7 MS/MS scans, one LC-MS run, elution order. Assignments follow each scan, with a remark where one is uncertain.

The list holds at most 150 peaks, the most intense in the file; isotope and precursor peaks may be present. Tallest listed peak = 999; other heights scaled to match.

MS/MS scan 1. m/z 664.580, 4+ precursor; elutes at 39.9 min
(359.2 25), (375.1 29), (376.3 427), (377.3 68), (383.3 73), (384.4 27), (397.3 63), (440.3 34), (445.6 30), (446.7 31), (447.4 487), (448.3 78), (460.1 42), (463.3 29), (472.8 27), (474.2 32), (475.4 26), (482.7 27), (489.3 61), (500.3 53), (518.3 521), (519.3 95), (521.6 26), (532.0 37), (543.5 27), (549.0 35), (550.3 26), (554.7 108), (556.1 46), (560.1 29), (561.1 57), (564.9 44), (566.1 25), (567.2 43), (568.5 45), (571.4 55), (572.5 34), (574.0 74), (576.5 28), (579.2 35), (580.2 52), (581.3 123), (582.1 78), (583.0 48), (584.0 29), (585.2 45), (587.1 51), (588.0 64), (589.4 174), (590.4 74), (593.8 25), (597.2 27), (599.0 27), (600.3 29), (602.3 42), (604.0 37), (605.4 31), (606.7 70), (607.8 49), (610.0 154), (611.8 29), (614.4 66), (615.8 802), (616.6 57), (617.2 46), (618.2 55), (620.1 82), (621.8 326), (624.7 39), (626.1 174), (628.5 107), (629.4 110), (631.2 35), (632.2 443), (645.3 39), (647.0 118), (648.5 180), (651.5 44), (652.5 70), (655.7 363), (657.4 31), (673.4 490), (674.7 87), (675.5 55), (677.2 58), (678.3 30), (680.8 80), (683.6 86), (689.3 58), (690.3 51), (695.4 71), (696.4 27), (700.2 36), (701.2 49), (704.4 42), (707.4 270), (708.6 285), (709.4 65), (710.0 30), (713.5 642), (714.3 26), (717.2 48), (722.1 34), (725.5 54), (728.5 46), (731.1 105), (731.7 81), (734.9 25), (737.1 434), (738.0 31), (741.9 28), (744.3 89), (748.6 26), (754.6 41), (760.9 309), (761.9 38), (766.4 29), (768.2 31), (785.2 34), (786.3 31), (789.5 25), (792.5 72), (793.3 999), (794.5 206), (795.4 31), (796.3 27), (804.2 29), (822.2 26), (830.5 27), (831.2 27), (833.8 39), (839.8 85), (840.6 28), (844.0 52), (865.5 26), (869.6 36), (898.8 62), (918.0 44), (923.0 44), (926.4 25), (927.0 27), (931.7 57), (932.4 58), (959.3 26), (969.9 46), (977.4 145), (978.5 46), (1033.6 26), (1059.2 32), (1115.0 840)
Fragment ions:
y1+ 376.3
y1+ isotope 377.3
y2+ 447.4
y2+ isotope 448.3
y3+ 518.3
y3+ isotope 519.3
y4+ 589.4
y4+ isotope 590.4
b5+ 793.3
b5+ isotope 794.5
y15++ 839.8
b7+ 977.4
b7+ isotope 978.5
y21-H3PO4++ 1115.0
Candidate: (tmt)-VSS(ph)PLPSPSAM(ox)TDAANSQAAAK(tmt) - 70% / (tmt)-VS(ph)SPLPSPSAM(ox)TDAANSQAAAK(tmt) - 15% / (tmt)-VSSPLPS(ph)PSAM(ox)TDAANSQAAAK(tmt) - 10%
These differ only in where the modification sits.

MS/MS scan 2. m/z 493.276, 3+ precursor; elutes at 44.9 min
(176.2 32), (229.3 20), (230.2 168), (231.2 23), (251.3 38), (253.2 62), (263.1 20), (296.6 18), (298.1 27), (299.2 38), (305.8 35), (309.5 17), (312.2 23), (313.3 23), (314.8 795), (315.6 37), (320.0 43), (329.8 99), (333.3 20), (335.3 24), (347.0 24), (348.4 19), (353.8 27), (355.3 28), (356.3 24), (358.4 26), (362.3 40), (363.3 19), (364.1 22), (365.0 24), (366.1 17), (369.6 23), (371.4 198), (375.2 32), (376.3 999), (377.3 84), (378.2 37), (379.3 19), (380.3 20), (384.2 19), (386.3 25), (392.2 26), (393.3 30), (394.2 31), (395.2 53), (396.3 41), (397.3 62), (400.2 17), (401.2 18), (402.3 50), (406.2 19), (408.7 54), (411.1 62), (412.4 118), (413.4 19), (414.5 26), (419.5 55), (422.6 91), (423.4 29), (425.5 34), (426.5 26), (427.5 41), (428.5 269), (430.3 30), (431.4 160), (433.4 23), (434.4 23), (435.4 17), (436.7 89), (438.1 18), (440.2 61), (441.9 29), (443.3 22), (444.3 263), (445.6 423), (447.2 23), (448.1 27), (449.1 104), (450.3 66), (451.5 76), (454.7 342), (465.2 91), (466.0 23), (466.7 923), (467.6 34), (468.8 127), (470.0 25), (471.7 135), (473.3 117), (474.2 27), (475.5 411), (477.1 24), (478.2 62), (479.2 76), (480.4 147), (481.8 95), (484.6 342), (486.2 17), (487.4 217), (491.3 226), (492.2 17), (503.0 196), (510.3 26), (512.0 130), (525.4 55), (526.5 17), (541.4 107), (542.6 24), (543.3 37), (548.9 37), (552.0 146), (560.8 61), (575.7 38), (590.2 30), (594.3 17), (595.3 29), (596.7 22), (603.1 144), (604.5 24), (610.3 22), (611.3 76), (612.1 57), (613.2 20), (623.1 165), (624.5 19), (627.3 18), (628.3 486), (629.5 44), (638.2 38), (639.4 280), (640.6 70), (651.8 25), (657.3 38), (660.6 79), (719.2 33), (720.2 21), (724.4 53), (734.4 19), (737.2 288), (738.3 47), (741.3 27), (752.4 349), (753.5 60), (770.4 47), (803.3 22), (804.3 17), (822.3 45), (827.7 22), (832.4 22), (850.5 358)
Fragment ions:
y3++ 314.8
y4++ 371.4
y1+ 376.3
y1+ isotope 377.3
b2-H3PO4+ 412.4
b2-H3PO4+ isotope 413.4
y5++ 428.5
b6-H3PO4++ 445.6
y2-H2O+ 473.3
y2-H2O+ isotope 474.2
y6++ 484.6
precursor-H2O+++ 487.4
b7-H3PO4++ 503.0
b2+ 510.3
b3-H3PO4+ 525.4
b3-H3PO4+ isotope 526.5
y7++ 541.4
b7++ 552.0
y3+ 628.3
y3+ isotope 629.5
b4-H3PO4+ 639.4
b4+ 737.2
b4+ isotope 738.3
b5+ 850.5
Candidate: (tmt)-S(ph)LLNIHDK(tmt) - 90%

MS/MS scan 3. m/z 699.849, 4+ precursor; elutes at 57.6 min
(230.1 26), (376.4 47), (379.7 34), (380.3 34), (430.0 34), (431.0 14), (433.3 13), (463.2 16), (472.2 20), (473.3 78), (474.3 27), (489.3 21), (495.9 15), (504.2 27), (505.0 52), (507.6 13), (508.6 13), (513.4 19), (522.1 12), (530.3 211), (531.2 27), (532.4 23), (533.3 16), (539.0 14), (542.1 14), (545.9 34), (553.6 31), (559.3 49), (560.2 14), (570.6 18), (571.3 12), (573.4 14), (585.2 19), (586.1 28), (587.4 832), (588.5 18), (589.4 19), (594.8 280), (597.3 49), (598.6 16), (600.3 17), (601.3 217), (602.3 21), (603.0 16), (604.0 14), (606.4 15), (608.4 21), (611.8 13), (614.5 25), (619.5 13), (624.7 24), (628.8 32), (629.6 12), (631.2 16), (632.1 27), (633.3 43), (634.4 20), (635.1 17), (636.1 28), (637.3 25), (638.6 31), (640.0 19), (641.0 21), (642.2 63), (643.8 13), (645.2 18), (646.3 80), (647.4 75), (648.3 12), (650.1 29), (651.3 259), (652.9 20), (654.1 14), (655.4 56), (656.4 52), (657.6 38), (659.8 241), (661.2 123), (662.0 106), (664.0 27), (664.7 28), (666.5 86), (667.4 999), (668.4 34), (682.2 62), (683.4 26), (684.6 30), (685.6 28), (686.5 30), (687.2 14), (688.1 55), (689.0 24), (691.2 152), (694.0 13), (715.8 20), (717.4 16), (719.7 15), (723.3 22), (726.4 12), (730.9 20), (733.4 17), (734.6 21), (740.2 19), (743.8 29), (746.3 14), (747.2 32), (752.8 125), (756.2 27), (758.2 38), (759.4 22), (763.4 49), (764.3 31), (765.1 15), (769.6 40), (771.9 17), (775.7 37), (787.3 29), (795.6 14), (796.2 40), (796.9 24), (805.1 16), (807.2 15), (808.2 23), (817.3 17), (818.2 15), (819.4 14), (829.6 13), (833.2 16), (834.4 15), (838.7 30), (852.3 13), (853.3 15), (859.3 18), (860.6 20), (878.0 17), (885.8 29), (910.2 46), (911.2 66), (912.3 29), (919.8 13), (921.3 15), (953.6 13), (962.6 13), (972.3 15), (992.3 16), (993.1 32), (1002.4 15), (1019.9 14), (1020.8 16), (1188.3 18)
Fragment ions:
y1+ 376.4
y4+ 661.2
y12++ 752.8
Candidate: (tmt)-YSPTS(ph)PTYSPTSPVYTPTSPK(tmt) - 20% / (tmt)-YS(ph)PTSPTYSPTSPVYTPTSPK(tmt) - 20% / (tmt)-YSPTSPTY(ph)SPTSPVYTPTSPK(tmt) - 10% / (tmt)-YSPTSPTYS(ph)PTSPVYTPTSPK(tmt) - 10% / another sequence or form - 40%
These differ only in where the modification sits.

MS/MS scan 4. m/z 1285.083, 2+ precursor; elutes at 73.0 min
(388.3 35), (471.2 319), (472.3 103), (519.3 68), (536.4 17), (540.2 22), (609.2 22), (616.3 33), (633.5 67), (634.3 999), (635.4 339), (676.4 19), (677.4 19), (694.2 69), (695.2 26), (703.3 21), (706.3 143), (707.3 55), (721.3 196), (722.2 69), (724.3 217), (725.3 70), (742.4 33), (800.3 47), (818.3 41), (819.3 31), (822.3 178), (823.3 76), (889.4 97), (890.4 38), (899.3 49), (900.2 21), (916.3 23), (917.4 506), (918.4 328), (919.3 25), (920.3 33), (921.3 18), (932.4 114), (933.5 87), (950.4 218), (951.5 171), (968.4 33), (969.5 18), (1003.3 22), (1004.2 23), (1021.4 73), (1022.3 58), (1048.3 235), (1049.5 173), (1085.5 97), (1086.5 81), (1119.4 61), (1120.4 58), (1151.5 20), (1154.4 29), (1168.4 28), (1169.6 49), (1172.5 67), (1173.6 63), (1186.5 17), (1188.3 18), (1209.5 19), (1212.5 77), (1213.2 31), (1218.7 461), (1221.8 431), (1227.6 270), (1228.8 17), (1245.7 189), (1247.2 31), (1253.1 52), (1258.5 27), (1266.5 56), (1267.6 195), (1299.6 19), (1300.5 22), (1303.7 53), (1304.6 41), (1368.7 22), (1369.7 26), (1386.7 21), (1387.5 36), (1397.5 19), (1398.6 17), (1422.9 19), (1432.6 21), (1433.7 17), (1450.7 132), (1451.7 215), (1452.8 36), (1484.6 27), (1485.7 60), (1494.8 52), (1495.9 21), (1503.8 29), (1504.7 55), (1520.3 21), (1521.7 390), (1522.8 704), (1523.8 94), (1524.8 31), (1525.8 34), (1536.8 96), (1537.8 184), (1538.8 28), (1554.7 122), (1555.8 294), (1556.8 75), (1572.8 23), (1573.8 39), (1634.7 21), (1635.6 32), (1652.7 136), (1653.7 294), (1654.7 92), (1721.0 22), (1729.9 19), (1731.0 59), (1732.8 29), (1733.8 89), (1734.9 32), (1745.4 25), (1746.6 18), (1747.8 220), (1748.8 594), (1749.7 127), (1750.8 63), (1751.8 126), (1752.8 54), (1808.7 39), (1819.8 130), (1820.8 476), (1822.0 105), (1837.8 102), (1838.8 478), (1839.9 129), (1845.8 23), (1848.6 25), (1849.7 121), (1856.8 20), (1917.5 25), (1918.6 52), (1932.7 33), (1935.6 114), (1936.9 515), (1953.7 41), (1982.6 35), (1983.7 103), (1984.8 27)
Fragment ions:
b2+ 388.3
y5+ 471.2
y5+ isotope 472.3
b3+ 519.3
y6-H3PO4+ 540.2
b4-H2O+ 616.3
b4+ 634.3
b4+ isotope 635.4
b5-H2O+ 703.3
b5+ 721.3
b5+ isotope 722.2
y8-H3PO4+ 724.3
b6-H2O+ 800.3
b6+ 818.3
y8+ 822.3
y8+ isotope 823.3
a7+ 889.4
b7-H2O+ 899.3
b7-H2O+ isotope 900.2
b7+ 917.4
b7+ isotope 918.4
y10-H3PO4+ 950.4
y19++ 968.4
y11-H3PO4+ 1021.4
y11-H3PO4+ isotope 1022.3
y10+ 1048.3
y10+ isotope 1049.5
b9+ 1085.5
b9+ isotope 1086.5
y11+ 1119.4
y12-H3PO4+ 1168.4
b10+ 1172.5
y12+ 1266.5
y13-H3PO4+ 1299.6
b11+ 1303.7
b11+ isotope 1304.6
y14-H3PO4+ 1386.7
b12-H2O+ 1432.6
b12-H2O+ isotope 1433.7
b12+ 1450.7
y14+ 1484.6
b13-H2O+ 1503.8
b13+ 1521.7
y16-H3PO4+ 1554.7
y15+ 1555.8
y15+ isotope 1556.8
y16-H2O+ 1634.7
y16-NH3+ 1635.6
y16+ 1652.7
y17-H3PO4+ 1653.7
y17-H3PO4+ isotope 1654.7
y17-H2O+ 1733.8
y17-H2O+ isotope 1734.9
b15+ 1747.8
y17+ 1751.8
y17+ isotope 1752.8
y19-H3PO4+ 1837.8
Candidate: (tmt)-SAMDSPVPASMFAPEPSS(ph)PGAAR - 80% / (tmt)-SAMDSPVPASMFAPEPS(ph)SPGAAR - 15%
These differ only in where the modification sits.

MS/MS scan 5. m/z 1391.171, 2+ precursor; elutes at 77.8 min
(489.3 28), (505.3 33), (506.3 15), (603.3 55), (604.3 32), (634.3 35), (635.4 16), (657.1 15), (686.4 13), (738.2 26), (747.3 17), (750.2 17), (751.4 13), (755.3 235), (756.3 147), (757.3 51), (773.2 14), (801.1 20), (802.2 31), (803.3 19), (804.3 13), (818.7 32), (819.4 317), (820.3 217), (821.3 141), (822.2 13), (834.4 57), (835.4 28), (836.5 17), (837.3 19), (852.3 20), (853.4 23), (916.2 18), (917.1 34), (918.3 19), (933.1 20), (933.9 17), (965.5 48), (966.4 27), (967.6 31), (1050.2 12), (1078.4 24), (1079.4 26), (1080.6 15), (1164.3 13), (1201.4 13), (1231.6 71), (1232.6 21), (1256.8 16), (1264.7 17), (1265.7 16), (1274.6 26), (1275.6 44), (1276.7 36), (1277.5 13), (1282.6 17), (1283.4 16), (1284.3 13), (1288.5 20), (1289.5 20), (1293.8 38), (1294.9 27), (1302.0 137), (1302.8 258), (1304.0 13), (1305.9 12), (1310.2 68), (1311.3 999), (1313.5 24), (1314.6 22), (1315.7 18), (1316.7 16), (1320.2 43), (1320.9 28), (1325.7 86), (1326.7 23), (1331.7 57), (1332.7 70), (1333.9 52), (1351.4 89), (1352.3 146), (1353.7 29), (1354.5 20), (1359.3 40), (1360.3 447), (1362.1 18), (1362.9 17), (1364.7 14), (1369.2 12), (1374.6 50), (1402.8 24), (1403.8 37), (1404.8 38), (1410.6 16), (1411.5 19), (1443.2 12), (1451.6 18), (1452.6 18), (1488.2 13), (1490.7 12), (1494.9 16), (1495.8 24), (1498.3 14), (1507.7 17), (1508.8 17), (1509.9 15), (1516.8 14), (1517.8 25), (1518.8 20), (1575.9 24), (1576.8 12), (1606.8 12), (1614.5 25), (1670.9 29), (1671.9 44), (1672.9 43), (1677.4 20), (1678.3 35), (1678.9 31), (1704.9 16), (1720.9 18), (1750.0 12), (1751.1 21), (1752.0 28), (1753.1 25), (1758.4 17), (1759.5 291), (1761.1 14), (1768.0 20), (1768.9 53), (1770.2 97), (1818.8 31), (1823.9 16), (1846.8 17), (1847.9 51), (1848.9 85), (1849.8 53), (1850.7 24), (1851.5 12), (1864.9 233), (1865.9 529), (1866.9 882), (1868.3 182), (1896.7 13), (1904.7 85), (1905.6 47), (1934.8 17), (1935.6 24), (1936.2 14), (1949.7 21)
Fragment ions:
b2+ 489.3
y2+ 505.3
y2+ isotope 506.3
b3+ 603.3
y3+ 634.3
y3+ isotope 635.4
b5-H3PO4+ 819.4
b5-H3PO4+ isotope 820.3
y5+ 834.4
y5+ isotope 835.4
y16++ 933.1
y6+ 965.5
y6+ isotope 966.4
y7+ 1078.4
y9+ 1274.6
y10+ 1331.7
a10+ 1351.4
y11+ 1402.8
y14+ 1670.9
y15+ 1768.0
y16-NH3+ 1847.9
y16+ 1864.9
Candidate: (tmt)-QMNM(ox)S(ph)PPPGNAGPVIMSIEEK(tmt) - 80% / (tmt)-QM(ox)NMS(ph)PPPGNAGPVIMSIEEK(tmt) - 10%
These differ only in where the modification sits.

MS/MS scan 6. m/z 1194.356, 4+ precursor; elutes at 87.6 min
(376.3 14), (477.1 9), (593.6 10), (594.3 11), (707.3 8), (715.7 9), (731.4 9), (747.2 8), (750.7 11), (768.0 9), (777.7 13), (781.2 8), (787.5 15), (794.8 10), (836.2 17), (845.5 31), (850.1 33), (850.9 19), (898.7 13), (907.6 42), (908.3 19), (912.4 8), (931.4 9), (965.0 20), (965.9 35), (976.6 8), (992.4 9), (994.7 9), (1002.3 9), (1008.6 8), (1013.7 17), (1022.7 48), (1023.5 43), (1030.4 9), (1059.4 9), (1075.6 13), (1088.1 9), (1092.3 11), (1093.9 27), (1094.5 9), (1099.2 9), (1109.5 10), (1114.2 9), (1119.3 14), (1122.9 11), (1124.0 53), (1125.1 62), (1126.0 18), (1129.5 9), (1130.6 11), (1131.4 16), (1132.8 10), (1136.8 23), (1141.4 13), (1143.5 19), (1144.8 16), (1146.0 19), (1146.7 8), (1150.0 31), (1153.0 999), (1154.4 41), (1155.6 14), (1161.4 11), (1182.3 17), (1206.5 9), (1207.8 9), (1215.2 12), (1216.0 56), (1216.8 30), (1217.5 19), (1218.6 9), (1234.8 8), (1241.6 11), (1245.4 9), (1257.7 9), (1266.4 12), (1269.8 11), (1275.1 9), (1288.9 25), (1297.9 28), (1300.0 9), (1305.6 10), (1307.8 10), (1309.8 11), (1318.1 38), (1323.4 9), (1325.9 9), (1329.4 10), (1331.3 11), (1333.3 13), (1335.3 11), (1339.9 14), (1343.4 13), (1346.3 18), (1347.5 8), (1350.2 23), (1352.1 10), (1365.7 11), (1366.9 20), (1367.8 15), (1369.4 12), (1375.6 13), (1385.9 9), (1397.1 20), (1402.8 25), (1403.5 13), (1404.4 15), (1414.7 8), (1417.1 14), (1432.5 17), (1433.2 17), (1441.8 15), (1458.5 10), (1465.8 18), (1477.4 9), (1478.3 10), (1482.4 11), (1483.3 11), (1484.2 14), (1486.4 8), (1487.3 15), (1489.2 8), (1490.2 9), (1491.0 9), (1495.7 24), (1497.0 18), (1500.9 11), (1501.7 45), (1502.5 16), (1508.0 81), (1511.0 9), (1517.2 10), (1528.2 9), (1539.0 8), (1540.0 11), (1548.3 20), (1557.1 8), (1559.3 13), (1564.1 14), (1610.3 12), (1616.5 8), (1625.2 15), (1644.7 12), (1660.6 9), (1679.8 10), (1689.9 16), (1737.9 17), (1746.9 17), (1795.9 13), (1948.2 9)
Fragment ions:
b9++ 850.1
b10++ 907.6
b11++ 965.0
b12++ 1022.7
y17-H3PO4++ 1124.0
b24-H2O+++ or b24-NH3+++ 1153.0
y29+++ 1297.9
b19++ 1402.8
Candidate: (tmt)-TVK(tmt)PVENK(tmt)DDDDSIADFLNS(ph)DEEEDRVSLQNLK(tmt) - 45% / (tmt)-TVK(tmt)PVENK(tmt)DDDDSIADFLNSDEEEDRVS(ph)LQNLK(tmt) - 40%
These differ only in where the modification sits.

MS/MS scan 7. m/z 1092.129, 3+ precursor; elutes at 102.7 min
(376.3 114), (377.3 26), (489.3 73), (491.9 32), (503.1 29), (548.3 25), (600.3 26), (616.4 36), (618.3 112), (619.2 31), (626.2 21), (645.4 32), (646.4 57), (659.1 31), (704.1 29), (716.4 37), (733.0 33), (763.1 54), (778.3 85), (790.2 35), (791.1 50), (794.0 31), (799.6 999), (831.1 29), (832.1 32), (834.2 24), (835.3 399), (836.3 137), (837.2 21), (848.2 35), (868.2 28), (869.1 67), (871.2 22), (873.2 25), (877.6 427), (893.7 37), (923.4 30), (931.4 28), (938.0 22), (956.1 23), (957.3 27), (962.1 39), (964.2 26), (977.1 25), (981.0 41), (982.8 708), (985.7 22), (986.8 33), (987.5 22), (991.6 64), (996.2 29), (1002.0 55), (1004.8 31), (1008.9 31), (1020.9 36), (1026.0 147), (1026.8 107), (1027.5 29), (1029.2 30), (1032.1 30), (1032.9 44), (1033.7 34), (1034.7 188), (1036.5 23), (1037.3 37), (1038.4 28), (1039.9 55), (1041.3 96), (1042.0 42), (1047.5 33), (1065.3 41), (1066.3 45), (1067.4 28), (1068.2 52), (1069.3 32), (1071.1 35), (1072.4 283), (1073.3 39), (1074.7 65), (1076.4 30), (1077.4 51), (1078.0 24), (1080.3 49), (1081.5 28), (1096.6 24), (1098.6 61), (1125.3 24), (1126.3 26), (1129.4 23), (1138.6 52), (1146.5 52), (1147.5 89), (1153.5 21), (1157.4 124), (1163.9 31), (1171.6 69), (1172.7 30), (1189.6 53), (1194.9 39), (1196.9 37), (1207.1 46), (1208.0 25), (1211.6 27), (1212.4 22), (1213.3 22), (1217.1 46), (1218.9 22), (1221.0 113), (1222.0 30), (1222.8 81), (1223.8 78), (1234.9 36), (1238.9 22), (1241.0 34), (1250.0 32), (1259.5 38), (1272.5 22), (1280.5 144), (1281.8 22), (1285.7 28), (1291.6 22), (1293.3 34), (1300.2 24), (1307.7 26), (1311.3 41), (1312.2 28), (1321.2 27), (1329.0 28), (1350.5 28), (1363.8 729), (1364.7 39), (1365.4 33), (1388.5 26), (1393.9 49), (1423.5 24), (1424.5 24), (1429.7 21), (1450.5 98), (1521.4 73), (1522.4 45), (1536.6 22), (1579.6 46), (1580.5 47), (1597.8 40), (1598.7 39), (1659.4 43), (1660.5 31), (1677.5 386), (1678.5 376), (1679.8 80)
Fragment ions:
y1+ 376.3
y1+ isotope 377.3
y2+ 489.3
y3+ 618.3
y3+ isotope 619.2
y4+ 778.3
y11++ 799.6
b6+ 831.1
y5+ 835.3
y5+ isotope 836.3
y12++ 877.6
b7+ 962.1
y14++ 982.8
y15++ 1026.0
y23+++ 1034.7
b17-H3PO4++ 1041.3
b9-H3PO4+ 1126.3
y17++ 1157.4
b19-H3PO4++ 1171.6
b10-H3PO4+ 1213.3
y18++ 1222.8
y19++ or b21-H3PO4++ 1280.5
b10+ 1311.3
b10+ isotope 1312.2
b12-H3PO4+ 1423.5
b12-H3PO4+ isotope 1424.5
b23++ 1450.5
b12+ 1521.4
b12+ isotope 1522.4
y11+ 1597.8
y11+ isotope 1598.7
b13+ 1677.5
b13+ isotope 1678.5
Candidate: (ac)-MEDS(ph)MDMDM(ox)SPLRPQNYLFGC(cam)ELK(tmt) - 90% / (ac)-MEDS(ph)MDM(ox)DMSPLRPQNYLFGC(cam)ELK(tmt) - 5%
These differ only in where the modification sits.

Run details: Derived from Homo sapiens. Recorded for this sample: strain: HEK293T; material: cells; extract: phosphopeptide enrichment (Fe-NTA); fraction: 6. Proteins were digested with trypsin. Setup: Orbitrap Fusion Lumos, CID. Fragment m/z values are accurate only to about 0.5.